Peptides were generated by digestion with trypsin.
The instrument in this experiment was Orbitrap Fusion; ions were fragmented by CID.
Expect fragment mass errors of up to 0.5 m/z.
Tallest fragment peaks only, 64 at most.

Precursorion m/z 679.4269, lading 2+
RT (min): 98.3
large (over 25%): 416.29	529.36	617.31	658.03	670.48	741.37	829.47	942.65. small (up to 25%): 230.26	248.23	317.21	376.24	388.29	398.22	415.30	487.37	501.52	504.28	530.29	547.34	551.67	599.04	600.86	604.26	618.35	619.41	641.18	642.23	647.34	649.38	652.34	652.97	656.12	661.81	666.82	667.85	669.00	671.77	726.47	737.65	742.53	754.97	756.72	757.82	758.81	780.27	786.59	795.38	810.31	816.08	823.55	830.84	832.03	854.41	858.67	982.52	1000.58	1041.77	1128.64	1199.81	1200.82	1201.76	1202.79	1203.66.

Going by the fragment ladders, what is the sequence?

Precursor at m/z 679.4269 and 2+, hence neutral mass 1356.839 Da.

The y series is read from the C-terminus and starts from water plus a proton (19.018):
y1 376.24: +357.22 = K(+229.16)
y2 504.28: +128.04 = Q
y3 617.31: +113.03 = L/I
y5 829.47: +212.16 = a gap consistent with D + P, or L/I + V
y6 942.65: +113.18 = L/I
y7 1041.77: +99.12 = V
The gap from the last y ion to the whole peptide (MH+) is 316.08, which corresponds to S with the terminal +229.16

b-ion series, N-terminus onward, starting at 1.007 (a proton):
b1 317.21: +316.20 = S with the terminal +229.16
b2 416.29: +99.08 = V
b3 529.36: +113.07 = L/I
b5 741.37: +212.01 = a gap consistent with D + P, or L/I + V
b6 854.41: +113.04 = L/I
b7 982.52: +128.11 = Q
Final b -> MH+ less water: 357.32 = K(+229.16)

These steps get as far as [+229.1629]-SVL<212.01>LQK[+229.1629], leaving the gaps open. L stands for leucine or isoleucine, which have the same mass.

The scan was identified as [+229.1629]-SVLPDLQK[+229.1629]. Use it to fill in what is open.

212.01 Da is PD, whose residues add up to 212.080.
Peptide mass: 1356.838 Da (calculated).

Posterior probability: 99%
Peak annotations:
376.24,y1 +K[+229.1629]
504.28,y2 +Q
617.31,y3 +L
829.47,y5 +PD
415.30,y5++
942.65,y6 +L
1041.77,y7 +V
317.21,b1 +[+229.1629]-S
416.29,b2 +V
529.36,b3 +L
741.37,b5 +PD
854.41,b6 +L
982.52,b7 +Q
487.37,y2-NH3
398.22,b2-H2O
388.29,a2
670.48,parent-H2O++
530.29,b3 13C
618.35,y3 13C
742.53,b5 13C